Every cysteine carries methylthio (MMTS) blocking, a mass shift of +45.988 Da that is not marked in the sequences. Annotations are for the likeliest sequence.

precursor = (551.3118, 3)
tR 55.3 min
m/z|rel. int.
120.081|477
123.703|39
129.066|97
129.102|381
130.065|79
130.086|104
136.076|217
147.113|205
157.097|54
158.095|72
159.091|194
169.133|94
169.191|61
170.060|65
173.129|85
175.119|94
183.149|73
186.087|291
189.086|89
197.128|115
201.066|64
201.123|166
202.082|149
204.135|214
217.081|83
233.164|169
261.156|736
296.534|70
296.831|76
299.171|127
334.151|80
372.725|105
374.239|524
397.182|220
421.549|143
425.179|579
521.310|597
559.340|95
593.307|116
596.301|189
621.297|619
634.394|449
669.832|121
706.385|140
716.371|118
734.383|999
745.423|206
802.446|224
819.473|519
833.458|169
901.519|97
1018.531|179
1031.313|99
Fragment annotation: 120.08 is Imm-F, 129.10 is y(1)-H2O, 130.09 is y(1)-NH3, 147.11 is y(1), 157.10 is int(VG), 169.13 is int(PV-CO), 186.09 is int(GQ), 189.09 is a(2), 197.13 is int(PV), 204.14 is y(2), 217.08 is b(2), 261.16 is y(3), 299.17 is int(GQI), 374.24 is y(4), 397.18 is a(4), 425.18 is b(4), 521.31 is y(5), 593.31 is a(6), 621.30 is b(6), 634.39 is y(6), 706.39 is a(7), 716.37 is b(7)-H2O, 734.38 is b(7), 745.42 is y(7)-NH3, 802.45 is y(8)-NH3, 819.47 is y(8), 833.46 is b(8), 901.52 is y(9)-NH3, 1018.53 is b(10)
Shortlist:
#1 DTAHPVLVGQIFLGGK (99%)
Mass error: +2.6 ppm | Share of listed intensity explained: 77% | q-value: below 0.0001 | Stretches of unproven order: D1-T2, A3-H4, P5-V6, G9-Q10

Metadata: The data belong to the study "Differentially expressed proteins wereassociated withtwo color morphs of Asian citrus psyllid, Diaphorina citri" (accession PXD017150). The sample analysed here came from Diaphorina citri. The peptides result from digestion with trypsin. Mass spectrometer: Q Exactive.